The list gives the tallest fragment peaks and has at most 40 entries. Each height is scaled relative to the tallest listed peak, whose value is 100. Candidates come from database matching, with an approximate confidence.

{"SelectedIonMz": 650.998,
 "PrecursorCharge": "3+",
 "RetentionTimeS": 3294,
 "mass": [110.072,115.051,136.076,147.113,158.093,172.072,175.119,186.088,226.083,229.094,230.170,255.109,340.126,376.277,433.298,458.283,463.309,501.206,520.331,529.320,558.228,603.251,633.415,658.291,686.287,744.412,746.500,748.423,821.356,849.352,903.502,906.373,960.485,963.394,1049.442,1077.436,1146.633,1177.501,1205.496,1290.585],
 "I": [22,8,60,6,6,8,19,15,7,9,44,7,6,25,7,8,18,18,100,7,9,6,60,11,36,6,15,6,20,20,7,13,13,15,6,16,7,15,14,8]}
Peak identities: 376.277 (y1) | 463.309 (y2) | 520.331 (y3) | 633.415 (y4) | 746.500 (y5) | 501.206 (b4) | 558.228 (b5) | 686.287 (b6) | 849.352 (b7) | 906.373 (b8) | 963.394 (b9) | 1077.436 (b10) | 1205.496 (b11) | 603.251 (b11^2) | 255.109 (b2-NH3) | 658.291 (a6) | 821.356 (a7) | 1049.442 (a10) | 1177.501 (a11) | 115.051 (internal-GG) | 158.093 (internal-GQ-CO) | 172.072 (internal-GN) | 186.088 (internal-GQ) | 229.094 (internal-GGN) | 136.076 (immonium Y) | 230.170 (cleaved tag)
Proposed peptide: DRNDGQYGGNQLLGSK(+229.16)
Assignment confidence: confident, 99%
Elemental formula: C78[13C]4H132N25[15N]O29
Monoisotopic mass: 1949.9758 Da
Explained intensity: 81%
Residues whose order the peaks leave open: D1-D4

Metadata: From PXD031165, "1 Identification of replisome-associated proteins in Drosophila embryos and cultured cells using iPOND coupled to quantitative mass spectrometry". Species: Drosophila melanogaster. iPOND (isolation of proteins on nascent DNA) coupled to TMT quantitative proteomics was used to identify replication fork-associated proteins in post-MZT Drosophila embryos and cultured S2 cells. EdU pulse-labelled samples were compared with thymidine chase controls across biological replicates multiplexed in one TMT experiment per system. Digestion: trypsin. Fragmented by HCD.